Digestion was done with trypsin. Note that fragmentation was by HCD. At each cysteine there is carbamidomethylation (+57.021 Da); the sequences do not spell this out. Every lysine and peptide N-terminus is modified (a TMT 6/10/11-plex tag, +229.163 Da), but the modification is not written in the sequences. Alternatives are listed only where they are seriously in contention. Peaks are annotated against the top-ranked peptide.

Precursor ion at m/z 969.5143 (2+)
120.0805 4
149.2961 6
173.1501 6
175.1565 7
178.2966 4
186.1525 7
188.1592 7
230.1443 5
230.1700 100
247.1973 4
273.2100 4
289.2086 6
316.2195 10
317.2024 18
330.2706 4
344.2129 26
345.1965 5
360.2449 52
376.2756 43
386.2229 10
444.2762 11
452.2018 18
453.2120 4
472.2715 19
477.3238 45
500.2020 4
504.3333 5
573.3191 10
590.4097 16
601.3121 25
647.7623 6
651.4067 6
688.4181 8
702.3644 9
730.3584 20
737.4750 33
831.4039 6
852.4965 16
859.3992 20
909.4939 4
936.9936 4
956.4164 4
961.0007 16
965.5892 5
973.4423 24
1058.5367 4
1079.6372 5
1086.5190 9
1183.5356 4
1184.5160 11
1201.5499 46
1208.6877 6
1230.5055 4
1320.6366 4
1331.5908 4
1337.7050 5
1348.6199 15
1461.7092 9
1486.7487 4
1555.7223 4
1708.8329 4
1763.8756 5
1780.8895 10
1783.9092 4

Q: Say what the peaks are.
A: intact tag at 230.1700 | b8 at 1201.5499 | y2 at 477.3238 | y1 at 376.2756 | y4 at 737.4750 | b1 at 344.2129 | b3 at 601.3121 | b6 at 973.4423 | b4 at 730.3584 | b5 at 859.3992 | b2 at 472.2715 | y5 at 852.4965 | y3 at 590.4097 | precursor-NH3++ at 961.0007 | b9 at 1348.6199 | b8-NH3 at 1184.5160 | a2 at 444.2762 | a1 at 316.2195 | a3 at 573.3191 | b7 at 1086.5190 | a4 at 702.3644 | b10 at 1461.7092 | a5 at 831.4039 | y8 at 1208.6877 | y7 at 1079.6372 | y9 at 1337.7050 | y6 at 965.5892 | a7 at 1058.5367 | b8-H2O at 1183.5356 | b9-NH3 at 1331.5908 | immonium F at 120.0805 | b6-NH3 at 956.4164

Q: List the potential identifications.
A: NQEEENLDFITK [confident]

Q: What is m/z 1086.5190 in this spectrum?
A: m/z 1086.5190 is due to b7, that is, the first 7 residues (NQEEENL), charge 1+.

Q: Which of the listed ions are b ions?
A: b1, b2, b3, b4, b5, b6, b7, b8, b9 and b10.

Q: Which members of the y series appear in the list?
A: y1, y2, y3, y4, y5, y6, y7, y8 and y9.